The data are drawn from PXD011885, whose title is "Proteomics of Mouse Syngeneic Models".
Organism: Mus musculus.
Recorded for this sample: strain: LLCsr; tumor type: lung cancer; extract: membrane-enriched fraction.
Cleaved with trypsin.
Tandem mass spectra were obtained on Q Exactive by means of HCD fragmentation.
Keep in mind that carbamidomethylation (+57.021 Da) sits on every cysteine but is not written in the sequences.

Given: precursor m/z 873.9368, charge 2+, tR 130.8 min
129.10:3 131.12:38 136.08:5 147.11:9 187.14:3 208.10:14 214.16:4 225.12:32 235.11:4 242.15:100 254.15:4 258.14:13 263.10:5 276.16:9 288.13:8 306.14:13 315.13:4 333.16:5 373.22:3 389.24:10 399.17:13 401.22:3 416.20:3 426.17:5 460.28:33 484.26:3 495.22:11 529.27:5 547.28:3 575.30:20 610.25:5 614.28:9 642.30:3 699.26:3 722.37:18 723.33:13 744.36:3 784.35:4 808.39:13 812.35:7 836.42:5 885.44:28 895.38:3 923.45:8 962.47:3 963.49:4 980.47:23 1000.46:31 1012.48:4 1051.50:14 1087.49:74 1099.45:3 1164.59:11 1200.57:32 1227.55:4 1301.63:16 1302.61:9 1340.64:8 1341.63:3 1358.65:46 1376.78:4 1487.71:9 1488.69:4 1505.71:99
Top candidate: IQFGTLSDYFDALEK
Estimated probability: 99%
Calculated monoisotopic mass: 1745.8512 Da
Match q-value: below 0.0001
Species: Mus musculus
Measured neutral mass: 1745.859 Da
Peak labels: [(129.10, "y1-H2O"), (136.08, "immonium Y"), (147.11, "y1"), (214.16, "a2"), (225.12, "b2-NH3"), (235.11, "internal FD-CO"), (242.15, "b2"), (258.14, "y2-H2O"), (263.10, "internal FD"), (276.16, "y2"), (288.13, "internal FGT-H2O"), (306.14, "internal FGT"), (333.16, "internal QFG"), (389.24, "y3"), (426.17, "internal DYF"), (460.28, "y4"), (529.27, "b5-H2O"), (547.28, "b5"), (575.30, "y5"), (642.30, "y11-H2O^2"), (722.37, "y6"), (744.36, "y13-H2O^2"), (808.39, "y14-H2O^2"), (885.44, "y7"), (1000.46, "y8"), (1087.49, "y9"), (1200.57, "y10"), (1301.63, "y11"), (1341.63, "y12-NH3"), (1487.71, "y13-H2O"), (1488.69, "y13-NH3"), (1505.71, "y13")]
Looks chimeric with: AQDIEAGDGTTSVVIIAGSLLDSCTK, 3+, precursor 874.44. Ions: b3 315.13, y4 495.22, y5 610.25, y6 723.33, y7 836.42, y8 923.45, y9 980.47, y10 1051.50, y11 1164.59